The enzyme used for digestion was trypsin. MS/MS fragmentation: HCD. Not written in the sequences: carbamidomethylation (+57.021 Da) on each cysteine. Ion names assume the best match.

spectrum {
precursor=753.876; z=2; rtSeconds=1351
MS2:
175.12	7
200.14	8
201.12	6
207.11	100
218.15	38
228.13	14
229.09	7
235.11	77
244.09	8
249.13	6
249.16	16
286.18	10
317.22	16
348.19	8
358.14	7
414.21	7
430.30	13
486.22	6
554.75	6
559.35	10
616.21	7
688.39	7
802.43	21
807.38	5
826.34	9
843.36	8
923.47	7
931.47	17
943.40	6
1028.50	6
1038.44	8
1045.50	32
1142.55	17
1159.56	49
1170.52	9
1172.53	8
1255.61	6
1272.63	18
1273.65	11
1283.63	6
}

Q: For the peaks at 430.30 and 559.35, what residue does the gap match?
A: Gap 129.05: glutamate (E), residue mass 129.04.

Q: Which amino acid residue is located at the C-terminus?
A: Lysine, written K.

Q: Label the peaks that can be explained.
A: 207.11 = a2; 235.11 = b2; 1159.56 = y10; 218.15 = y2; 1045.50 = y9; 802.43 = y7; 1272.63 = y11; 1142.55 = y10-NH3; 931.47 = y8; 317.22 = y3; 228.13 = int. IN; 430.30 = y4; 559.35 = y5; 244.09 = int. NE; 200.14 = y2-H2O; 348.19 = b3; 1172.53 = b10-H2O; 358.14 = int. NNE; 688.39 = y6; 229.09 = int. NN; 486.22 = int. NEEL; 1255.61 = y11-NH3; 201.12 = y2-NH3; 1028.50 = y9-NH3

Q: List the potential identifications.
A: AYINNENEELVAK 99%

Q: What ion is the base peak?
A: m/z 207.11 = a2; the first 2 residues (AY), charge 1+, minus CO.